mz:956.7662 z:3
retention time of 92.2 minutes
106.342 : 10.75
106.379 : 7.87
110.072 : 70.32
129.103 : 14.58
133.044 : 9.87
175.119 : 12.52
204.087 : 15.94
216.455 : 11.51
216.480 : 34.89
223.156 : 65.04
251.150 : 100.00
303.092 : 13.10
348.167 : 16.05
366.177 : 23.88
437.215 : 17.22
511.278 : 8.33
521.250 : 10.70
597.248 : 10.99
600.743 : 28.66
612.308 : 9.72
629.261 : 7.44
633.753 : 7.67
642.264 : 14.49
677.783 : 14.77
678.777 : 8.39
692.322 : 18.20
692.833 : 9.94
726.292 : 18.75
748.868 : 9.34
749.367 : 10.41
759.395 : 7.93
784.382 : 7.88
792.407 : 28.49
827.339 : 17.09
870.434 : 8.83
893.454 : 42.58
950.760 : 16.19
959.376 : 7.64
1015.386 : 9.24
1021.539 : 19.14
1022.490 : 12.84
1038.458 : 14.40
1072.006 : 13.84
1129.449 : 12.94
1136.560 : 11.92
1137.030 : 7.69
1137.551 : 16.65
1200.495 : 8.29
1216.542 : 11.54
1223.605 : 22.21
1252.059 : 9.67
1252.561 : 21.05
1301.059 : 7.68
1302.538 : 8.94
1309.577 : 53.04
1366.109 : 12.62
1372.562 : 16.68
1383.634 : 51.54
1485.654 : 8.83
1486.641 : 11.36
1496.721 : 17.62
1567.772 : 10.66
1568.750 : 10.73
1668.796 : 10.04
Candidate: HLDAC[Carbamidomethyl]ETMGNATAIC[Carbamidomethyl]SDKTGTLTMNR [99%]
Error: +3.4 ppm
Share of listed intensity explained: 79%
Cleavages seen: 20 of 25
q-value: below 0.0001
Peak assignments:
106.342 : 10.75 [unassigned]
106.379 : 7.87 [unassigned]
110.072 : 70.32 [immonium H]
129.103 : 14.58 [unassigned]
133.044 : 9.87 [immonium C(cam)]
175.119 : 12.52 [y1]
204.087 : 15.94 [unassigned]
216.455 : 11.51 [unassigned]
216.480 : 34.89 [unassigned]
223.156 : 65.04 [a2]
251.150 : 100.00 [b2]
303.092 : 13.10 [unassigned]
348.167 : 16.05 [b3-H2O]
366.177 : 23.88 [b3]
437.215 : 17.22 [b4]
511.278 : 8.33 [y9^2]
521.250 : 10.70 [y4]
597.248 : 10.99 [b5]
600.743 : 28.66 [b11^2]
612.308 : 9.72 [y11^2]
629.261 : 7.44 [unassigned]
633.753 : 7.67 [unassigned]
642.264 : 14.49 [b12-H2O^2]
677.783 : 14.77 [b13-H2O^2]
678.777 : 8.39 [unassigned]
692.322 : 18.20 [y12^2]
692.833 : 9.94 [unassigned]
726.292 : 18.75 [b6]
748.868 : 9.34 [y13^2]
749.367 : 10.41 [y13^2 isotope]
759.395 : 7.93 [unassigned]
784.382 : 7.88 [y14^2]
792.407 : 28.49 [y7]
827.339 : 17.09 [b7]
870.434 : 8.83 [y16^2]
893.454 : 42.58 [y8]
950.760 : 16.19 [prec-H2O^3]
959.376 : 7.64 [unassigned]
1015.386 : 9.24 [b9]
1021.539 : 19.14 [y9]
1022.490 : 12.84 [unassigned]
1038.458 : 14.40 [unassigned]
1072.006 : 13.84 [y20^2]
1129.449 : 12.94 [b10]
1136.560 : 11.92 [y10]
1137.030 : 7.69 [unassigned]
1137.551 : 16.65 [unassigned]
1200.495 : 8.29 [b11]
1216.542 : 11.54 [y22^2]
1223.605 : 22.21 [y11]
1252.059 : 9.67 [y23^2]
1252.561 : 21.05 [y23^2 isotope]
1301.059 : 7.68 [y24-NH3^2]
1302.538 : 8.94 [unassigned]
1309.577 : 53.04 [y24^2]
1366.109 : 12.62 [y25^2]
1372.562 : 16.68 [b13]
1383.634 : 51.54 [y12]
1485.654 : 8.83 [b14]
1486.641 : 11.36 [unassigned]
1496.721 : 17.62 [y13]
1567.772 : 10.66 [y14]
1568.750 : 10.73 [unassigned]
1668.796 : 10.04 [y15]

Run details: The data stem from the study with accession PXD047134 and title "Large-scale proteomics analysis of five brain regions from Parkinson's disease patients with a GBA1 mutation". Taxonomy: Homo sapiens. Proteins were proteolysed with trypsin. These are HCD spectra acquired on Q Exactive HF.